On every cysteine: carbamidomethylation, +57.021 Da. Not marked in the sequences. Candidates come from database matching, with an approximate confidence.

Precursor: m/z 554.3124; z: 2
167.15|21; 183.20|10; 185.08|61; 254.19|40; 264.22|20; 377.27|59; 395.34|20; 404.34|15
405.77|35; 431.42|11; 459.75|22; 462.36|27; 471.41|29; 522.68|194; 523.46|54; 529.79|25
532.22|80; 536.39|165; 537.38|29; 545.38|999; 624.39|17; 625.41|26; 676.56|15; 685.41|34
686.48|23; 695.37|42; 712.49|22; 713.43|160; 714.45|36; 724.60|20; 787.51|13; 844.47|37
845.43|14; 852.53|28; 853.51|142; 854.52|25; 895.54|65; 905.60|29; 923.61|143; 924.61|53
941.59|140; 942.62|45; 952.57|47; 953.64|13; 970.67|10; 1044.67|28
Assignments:
- 167.15: y1-H2O
- 185.08: y1
- 264.22: b2
- 377.27: y3-H2O
- 395.34: y3
- 404.34: b4-H2O
- 471.41: y9^2+
- 545.38: precursor-H2O^2+
- 685.41: a7
- 695.37: b7-H2O
- 713.43: b7
- 714.45: b7 13C
- 844.47: y8
- 845.43: y8 13C
- 895.54: a9
- 905.60: b9-H2O
- 923.61: b9
- 941.59: y9
- 942.62: y9 13C
Leading candidate: R(+10.01)PGTGAYPLR(+10.01)
Confidence in the match: secure
Other candidates: none close
Mods: a heavy SILAC label on R1 and a heavy SILAC label on R10; Molecular formula: C36[13C]12H78N8[15N]8O13; Theoretical neutral mass: 1106.6100 Da; From protein: Putative formate dehydrogenase SAV2309 (SAV2309, Q931G2); Residues: 575-584; Order not shown by the fragments: G3-Y7, P8-L9

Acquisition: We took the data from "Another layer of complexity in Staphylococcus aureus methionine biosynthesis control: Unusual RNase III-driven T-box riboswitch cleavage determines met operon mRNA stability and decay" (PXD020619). Taxon: Staphylococcus aureus subsp. aureus str. Newman. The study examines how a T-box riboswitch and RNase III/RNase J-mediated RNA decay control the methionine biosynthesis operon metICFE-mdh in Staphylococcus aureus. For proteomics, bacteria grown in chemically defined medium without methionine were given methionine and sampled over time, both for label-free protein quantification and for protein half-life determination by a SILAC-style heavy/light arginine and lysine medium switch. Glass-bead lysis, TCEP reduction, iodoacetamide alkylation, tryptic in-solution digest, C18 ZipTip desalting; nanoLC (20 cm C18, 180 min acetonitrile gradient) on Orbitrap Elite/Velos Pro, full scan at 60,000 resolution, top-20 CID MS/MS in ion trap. The protease used was trypsin. Low-resolution MS/MS; allow 0.5 m/z on fragment masses.